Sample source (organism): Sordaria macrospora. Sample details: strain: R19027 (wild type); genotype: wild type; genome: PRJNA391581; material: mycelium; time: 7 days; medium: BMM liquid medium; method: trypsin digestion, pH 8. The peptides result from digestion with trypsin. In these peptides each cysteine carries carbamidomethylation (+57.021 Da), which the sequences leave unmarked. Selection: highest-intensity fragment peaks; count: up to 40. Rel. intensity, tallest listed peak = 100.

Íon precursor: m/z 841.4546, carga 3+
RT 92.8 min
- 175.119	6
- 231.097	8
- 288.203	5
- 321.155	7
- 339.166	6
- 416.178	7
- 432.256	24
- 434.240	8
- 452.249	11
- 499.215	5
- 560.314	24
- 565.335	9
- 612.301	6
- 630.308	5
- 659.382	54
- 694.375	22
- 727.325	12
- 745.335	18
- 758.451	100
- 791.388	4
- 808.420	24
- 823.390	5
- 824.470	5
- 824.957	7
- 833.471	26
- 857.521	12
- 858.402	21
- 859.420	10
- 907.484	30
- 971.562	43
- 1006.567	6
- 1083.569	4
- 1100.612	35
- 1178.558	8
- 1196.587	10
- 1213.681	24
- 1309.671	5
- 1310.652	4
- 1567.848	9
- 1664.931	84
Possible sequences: {"TEGQTIDIPPGSILENVVVQGSLR": 0.99}
Calculated mass: 2521.3388 Da | Backbone bonds with an ion: 16 of 23 | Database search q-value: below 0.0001 | Protein's organism: Sordaria macrospora | Order not fixed by the main ion series: T1-E2, G3-Q4, T5-I6, P9-S12, G21-S22
Fragment annotation:
175.119 y1
288.203 y2
432.256 y4
560.314 y5
659.382 y6
758.451 y7
857.521 y8
971.562 y9
1100.612 y10
1213.681 y11
1664.931 y16
231.097 b2
416.178 b4
630.308 b6
745.335 b7
1196.587 b12
1309.671 b13
1083.569 y10-NH3
499.215 b5-H2O
612.301 b6-H2O
727.325 b7-H2O
1178.558 b12-H2O
339.166 internal-PPGS
452.249 internal-PPGSI
565.335 internal-PPGSIL